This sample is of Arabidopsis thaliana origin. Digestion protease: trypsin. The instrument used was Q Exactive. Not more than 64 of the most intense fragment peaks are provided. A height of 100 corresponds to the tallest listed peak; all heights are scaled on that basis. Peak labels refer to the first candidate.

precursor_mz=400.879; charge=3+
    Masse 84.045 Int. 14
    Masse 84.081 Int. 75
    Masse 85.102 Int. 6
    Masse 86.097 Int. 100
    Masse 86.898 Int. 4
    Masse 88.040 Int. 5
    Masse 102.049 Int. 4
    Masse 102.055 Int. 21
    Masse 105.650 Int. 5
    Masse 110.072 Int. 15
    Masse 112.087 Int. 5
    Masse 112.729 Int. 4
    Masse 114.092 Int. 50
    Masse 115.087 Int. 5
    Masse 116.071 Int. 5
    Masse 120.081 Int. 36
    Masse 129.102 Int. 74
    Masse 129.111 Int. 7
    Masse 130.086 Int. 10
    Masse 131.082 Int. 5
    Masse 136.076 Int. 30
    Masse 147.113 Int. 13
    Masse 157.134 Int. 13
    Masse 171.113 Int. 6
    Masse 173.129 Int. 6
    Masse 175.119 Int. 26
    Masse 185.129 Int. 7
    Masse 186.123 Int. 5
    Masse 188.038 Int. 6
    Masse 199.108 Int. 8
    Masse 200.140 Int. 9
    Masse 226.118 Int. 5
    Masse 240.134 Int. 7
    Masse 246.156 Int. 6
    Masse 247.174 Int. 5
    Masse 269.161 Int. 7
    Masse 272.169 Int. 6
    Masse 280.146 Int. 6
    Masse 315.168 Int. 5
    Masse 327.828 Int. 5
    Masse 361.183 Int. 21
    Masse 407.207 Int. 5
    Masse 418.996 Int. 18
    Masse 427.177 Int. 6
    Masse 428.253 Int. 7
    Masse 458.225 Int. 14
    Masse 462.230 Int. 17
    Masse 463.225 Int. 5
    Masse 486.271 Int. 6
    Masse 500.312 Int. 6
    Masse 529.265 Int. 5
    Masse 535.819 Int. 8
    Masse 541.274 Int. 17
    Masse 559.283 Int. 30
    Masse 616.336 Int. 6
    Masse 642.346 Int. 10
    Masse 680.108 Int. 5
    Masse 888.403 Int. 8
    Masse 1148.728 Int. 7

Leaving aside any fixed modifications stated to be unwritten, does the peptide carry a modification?
Nope.

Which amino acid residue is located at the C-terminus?
Arginine, R.

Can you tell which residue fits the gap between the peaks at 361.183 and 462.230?
Measured gap 101.047 versus residue mass 101.048: a match to threonine (T).

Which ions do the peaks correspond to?
mz,ion
175.12,y1
361.18,y3
462.23,y4
559.28,y5
280.15,y5^2
888.40,y8
185.13,b2
428.25,b4
642.35,b6
541.27,y5-H2O
157.13,a2
315.17,int AKD
458.23,int KDVD
84.05,imm. E-H2O
84.08,imm. K-NH3
86.10,imm. L/I
88.04,imm. D
102.06,imm. E
112.09,imm. R-NH3

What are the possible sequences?
1. LAKDVDPTGER (prob. 0.99)

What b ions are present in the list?
b2, b4 and b6.